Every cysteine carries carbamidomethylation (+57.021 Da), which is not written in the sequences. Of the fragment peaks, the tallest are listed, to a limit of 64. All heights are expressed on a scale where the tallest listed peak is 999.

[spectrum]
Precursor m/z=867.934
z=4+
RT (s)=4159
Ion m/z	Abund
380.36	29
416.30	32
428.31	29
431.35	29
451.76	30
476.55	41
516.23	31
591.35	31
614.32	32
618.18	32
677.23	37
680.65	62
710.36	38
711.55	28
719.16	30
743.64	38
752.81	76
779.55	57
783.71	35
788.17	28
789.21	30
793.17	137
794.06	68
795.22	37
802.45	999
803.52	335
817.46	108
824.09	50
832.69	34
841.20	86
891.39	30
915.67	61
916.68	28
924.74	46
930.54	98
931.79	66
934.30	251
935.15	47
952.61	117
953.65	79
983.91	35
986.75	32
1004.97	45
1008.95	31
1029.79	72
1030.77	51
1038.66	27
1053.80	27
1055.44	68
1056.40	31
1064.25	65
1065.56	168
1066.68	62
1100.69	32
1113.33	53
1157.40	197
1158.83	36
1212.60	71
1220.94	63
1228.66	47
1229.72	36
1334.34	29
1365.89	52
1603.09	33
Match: YSFKGPHLVQSDGSVPFWAHAGNAIPSSDQIR (99%)
PTMs: none
Share of listed intensity explained: 52%
Bonds covered: 11 of 31
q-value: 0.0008
Observed mass: 3467.707 Da
Ions assigned: {"802.45": "y7", "803.52": "y7 isotope", "934.30": "y17^2", "793.17": "b15-H2O^2", "817.46": "b7", "930.54": "b8", "841.20": "y24-H2O^3 or b16-H2O^2", "1029.79": "b9", "1220.94": "y23^2", "1113.33": "y21^2", "1365.89": "y13", "1030.77": "b9 isotope", "1228.66": "y12", "1229.72": "y12 isotope", "986.75": "y9", "416.30": "y3", "1100.69": "y10", "1334.34": "b25^2"}

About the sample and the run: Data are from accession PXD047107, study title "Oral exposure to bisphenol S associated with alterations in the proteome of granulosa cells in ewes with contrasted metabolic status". The sample is from Ovis aries. The sample: strain: Ile-de-France; material: granulosa cells from preovulatory follicles; fraction: gel band 2. Enzyme: trypsin. Acquired on LTQ Orbitrap Velos. MS2 resolution: low (0.5 m/z tolerance).